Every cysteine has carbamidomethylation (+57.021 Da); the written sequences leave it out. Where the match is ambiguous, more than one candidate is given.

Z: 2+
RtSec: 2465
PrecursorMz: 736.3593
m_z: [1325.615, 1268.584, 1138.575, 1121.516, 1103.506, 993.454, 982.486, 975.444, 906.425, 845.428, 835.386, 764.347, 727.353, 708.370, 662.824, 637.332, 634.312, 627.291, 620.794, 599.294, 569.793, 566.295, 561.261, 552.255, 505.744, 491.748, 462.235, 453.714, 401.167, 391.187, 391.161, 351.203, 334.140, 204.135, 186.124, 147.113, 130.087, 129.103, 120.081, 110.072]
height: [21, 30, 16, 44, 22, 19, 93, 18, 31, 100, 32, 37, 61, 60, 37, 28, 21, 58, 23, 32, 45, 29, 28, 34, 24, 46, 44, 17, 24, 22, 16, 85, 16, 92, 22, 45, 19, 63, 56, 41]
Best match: FGQ[Deamidated]GVHHAASQFGK
Conf.: confident
PTMs: deamidation on Q3
Calculated monoisotopic mass: 1470.7004 Da
Share of listed intensity explained: 94%
Bond coverage: 13 of 13
Species: Homo sapiens
Precursor neutral mass: 1470.704 Da
Peak labels: 110.07 = imm(H); 120.08 = imm(F); 129.10 = y1-H2O+; 130.09 = y1-NH3+; 147.11 = y1+; 186.12 = y2-H2O+; 204.14 = y2+; 334.14 = b3+; 351.20 = y3+; 391.16 = b4+; 453.71 = b9++; 462.24 = y4-NH3+; 491.75 = y9++; 552.26 = b11-H2O++; 561.26 = b11++; 566.30 = y5+; 569.79 = y11++; 599.29 = a6+; 627.29 = b6+; 634.31 = y12++; 637.33 = y6+; 662.82 = y13++; 708.37 = y7+; 727.35 = precursor-H2O++; 764.35 = b7+; 835.39 = b8+; 845.43 = y8+; 906.43 = b9+; 975.44 = b10-H2O+; 982.49 = y9+; 993.45 = b10+; 1103.51 = b11-H2O+; 1121.52 = b11+; 1138.58 = y11+; 1268.58 = b12+; 1325.62 = b13+

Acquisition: Sample source (organism): Homo sapiens. Sample conditions: material: saliva; clinical group: healthy; fraction: 2. The digestion used trypsin. Fragmented by HCD.